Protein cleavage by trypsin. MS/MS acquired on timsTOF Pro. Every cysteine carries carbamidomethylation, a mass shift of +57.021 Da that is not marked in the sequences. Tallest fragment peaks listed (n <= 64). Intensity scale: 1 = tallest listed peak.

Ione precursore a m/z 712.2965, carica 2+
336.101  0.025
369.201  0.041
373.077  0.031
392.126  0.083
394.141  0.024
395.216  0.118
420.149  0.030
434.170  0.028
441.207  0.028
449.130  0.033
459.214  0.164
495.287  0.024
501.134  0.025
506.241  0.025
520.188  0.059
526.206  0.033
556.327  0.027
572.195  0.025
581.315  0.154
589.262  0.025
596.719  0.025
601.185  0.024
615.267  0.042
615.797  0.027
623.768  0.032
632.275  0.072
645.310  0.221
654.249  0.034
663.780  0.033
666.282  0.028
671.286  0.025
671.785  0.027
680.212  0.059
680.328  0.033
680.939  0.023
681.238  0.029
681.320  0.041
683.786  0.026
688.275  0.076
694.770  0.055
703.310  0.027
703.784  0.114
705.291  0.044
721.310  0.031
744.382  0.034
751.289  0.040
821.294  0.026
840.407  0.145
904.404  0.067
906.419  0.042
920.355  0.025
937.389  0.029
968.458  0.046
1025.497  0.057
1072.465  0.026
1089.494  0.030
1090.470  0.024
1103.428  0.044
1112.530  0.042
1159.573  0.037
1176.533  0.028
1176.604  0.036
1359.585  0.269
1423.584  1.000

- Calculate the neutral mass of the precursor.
  Computed: 1422.578 Da. Method: (m/z − 1.00728) × 2.

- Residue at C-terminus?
  Residue: arginine (R).

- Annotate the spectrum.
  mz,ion
459.214,y3+
645.310,y5+
744.382,y6+
904.404,y7+
1089.494,y9+
1176.533,y10+
632.275,y11++
392.126,b4+
520.188,b5+
680.212,b6+
395.216,y3-CH4SO+
581.315,y5-CH4SO+
1025.497,y9-CH4SO+
1072.465,y9-NH3+
1112.530,y10-CH4SO+
623.768,y11-NH3++
703.784,precursor-NH3++
1423.584,precursor+

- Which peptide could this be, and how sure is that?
  CSSGQCVSVHM[+15.9949]R - very strong

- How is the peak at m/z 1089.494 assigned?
  m/z 1089.494 = y9+; the last 9 residues (GQCVSVHMR), charge 1+.

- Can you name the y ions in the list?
  y3, y5, y6, y7, y9, y10 and y11.